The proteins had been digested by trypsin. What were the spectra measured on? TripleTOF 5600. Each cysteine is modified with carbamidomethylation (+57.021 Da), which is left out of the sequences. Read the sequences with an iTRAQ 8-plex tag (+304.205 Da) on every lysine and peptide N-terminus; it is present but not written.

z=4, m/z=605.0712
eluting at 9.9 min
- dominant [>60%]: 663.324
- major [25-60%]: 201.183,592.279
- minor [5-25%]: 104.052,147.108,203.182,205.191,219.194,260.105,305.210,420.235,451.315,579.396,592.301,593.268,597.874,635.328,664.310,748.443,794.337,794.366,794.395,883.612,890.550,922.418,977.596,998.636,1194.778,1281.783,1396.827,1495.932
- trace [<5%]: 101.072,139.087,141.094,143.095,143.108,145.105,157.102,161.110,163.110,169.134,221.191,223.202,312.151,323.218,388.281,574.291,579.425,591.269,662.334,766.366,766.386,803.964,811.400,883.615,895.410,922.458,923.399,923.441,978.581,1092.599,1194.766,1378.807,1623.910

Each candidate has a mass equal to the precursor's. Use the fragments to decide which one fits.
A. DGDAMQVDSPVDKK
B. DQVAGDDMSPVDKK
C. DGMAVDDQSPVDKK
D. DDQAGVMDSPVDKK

A. The number of matched b and y ions is 12 for A, 6 for B, 6 for C and 8 for D.

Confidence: high
Marked peaks: 104.052 = immonium M | 260.105 = internal-MQ | 305.210 = intact tag | 312.151 = internal-PVD | 420.235 = b1 | 451.315 = y1 | 592.279 = b3 | 597.874 = y5^2 | 635.328 = a4 | 663.324 = b4 | 748.443 = y8^2 | 766.366 = a5 | 794.366 = b5 | 803.964 = y9-NH3^2 | 883.615 = y2 | 922.418 = b6 | 998.636 = y3 | 1194.766 = y5 | 1281.783 = y6 | 1378.807 = y7-H2O | 1396.827 = y7 | 1623.910 = y9